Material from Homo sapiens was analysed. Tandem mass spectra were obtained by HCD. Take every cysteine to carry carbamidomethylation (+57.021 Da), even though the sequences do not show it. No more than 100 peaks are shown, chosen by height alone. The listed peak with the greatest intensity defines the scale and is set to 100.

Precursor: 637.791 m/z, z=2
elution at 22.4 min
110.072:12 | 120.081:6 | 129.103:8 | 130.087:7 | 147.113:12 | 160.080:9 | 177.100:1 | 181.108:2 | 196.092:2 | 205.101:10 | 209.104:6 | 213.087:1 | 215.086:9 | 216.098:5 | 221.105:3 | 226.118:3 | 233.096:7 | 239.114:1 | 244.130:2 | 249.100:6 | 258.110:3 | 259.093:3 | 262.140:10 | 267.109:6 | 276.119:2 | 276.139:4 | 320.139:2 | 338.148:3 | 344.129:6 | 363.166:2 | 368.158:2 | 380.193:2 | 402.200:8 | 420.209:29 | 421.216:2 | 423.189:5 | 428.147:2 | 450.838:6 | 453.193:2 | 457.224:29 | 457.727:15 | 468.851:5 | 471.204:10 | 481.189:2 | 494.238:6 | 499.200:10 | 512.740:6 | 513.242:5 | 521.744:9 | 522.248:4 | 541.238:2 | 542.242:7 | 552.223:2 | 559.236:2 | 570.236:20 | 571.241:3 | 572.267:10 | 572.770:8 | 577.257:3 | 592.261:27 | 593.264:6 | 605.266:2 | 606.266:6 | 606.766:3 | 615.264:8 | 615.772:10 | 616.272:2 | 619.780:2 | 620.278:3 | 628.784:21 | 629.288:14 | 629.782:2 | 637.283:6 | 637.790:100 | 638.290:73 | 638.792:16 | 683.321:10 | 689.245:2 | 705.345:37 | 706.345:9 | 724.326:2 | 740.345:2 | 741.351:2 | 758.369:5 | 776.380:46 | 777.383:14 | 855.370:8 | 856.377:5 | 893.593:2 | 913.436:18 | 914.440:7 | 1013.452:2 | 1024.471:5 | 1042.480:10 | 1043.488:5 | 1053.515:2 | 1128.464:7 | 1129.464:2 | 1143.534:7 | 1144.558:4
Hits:
* MTEHALGDGTDK [very high, 99%]
PTMs: none | Elemental formula: C51H83N15O21S | Monoisotopic mass: 1273.5609 Da | Protein match: Protein Smaug homolog 2 (SAMD4B, Q5PRF9) | Species: Homo sapiens | Precursor neutral mass: 1273.567 Da | Residues the ladder does not order: G9-T10
Marked peaks: precursor²⁺ at 637.79; precursor²⁺ isotope at 638.29; y8 at 776.38; y7 at 705.35; y9²⁺ at 457.22; y4 at 420.21; y6 at 592.26; precursor-H2O²⁺ at 628.78; b5 at 570.24; y9 at 913.44; precursor²⁺ 2nd isotope at 638.79; y9²⁺ isotope at 457.73; precursor-H2O²⁺ isotope at 629.29; y8 isotope at 777.38; y1 at 147.11; Imm-H at 110.07; y2 at 262.14; b4 at 499.20; y10 at 1042.48; a4 at 471.20; b6 at 683.32; y11²⁺ at 572.27; a2 at 205.10; b2-H2O at 215.09; y10²⁺ at 521.74; y7 isotope at 706.35; y11²⁺ isotope at 572.77; b8 at 855.37; y4-H2O at 402.20; y1-H2O at 129.10; a5 at 542.24; y1-NH3 at 130.09; y9 isotope at 914.44; b11 at 1128.46; b2 at 233.10; y11 at 1143.53; internal EH at 267.11; internal HA at 209.10; internal EH-H2O at 249.10; y10-H2O²⁺ at 512.74; b3-H2O at 344.13; y6 isotope at 593.26; y10-H2O at 1024.47; y10-H2O²⁺ isotope at 513.24; y8-H2O at 758.37; y10 isotope at 1043.49; b8 isotope at 856.38; y10²⁺ isotope at 522.25; b5 isotope at 571.24; internal EHA at 338.15; y4 isotope at 421.22; internal TEH at 368.16; b5-H2O at 552.22; internal EHA-H2O at 320.14; b11 isotope at 1129.46; b4-H2O at 481.19; b7 at 740.35; b10 at 1013.45; y2-H2O at 244.13; internal HA-CO at 181.11; internal EH-CO at 239.11